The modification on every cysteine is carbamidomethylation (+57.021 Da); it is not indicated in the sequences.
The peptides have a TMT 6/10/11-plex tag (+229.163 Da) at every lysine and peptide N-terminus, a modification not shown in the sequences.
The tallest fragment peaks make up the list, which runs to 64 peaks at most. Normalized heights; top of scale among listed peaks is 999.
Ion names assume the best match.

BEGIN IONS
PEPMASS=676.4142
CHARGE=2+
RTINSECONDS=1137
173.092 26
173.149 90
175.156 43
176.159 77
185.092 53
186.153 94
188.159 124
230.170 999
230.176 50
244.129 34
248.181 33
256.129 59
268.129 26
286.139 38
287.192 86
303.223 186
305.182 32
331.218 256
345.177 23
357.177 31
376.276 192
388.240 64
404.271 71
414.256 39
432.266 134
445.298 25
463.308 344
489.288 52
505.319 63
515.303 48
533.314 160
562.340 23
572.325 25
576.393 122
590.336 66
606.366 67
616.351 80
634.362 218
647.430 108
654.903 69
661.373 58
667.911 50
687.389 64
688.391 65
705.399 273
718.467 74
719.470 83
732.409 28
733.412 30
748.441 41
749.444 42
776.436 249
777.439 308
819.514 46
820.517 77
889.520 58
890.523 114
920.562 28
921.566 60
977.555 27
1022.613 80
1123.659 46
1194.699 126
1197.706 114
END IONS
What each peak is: 173.092 internal TA | 230.170 tag ion | 244.129 internal TAA | 303.223 a1 | 331.218 b1 | 345.177 internal TTAA | 376.276 y1 | 404.271 a2 | 414.256 b2-H2O | 432.266 b2 | 445.298 y2-H2O | 463.308 y2 | 505.319 a3 | 515.303 b3-H2O | 533.314 b3 | 576.393 y3 | 606.366 a4 | 616.351 b4-H2O | 634.362 b4 | 647.430 y4 | 687.389 b5-H2O | 705.399 b5 | 718.467 y5 | 748.441 a6 | 776.436 b6 | 819.514 y6 | 889.520 b7 | 920.562 y7
Likeliest peptide: TTTTAAISK
Certainty: 0.99
Precursor mass error: +1.1 ppm
Species: Rattus norvegicus

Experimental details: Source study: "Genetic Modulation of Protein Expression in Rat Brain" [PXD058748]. Organism: Rattus norvegicus. Experimental condition: material: whole brain. Proteins were digested with trypsin. Instrument: Orbitrap Fusion; fragmentation: HCD.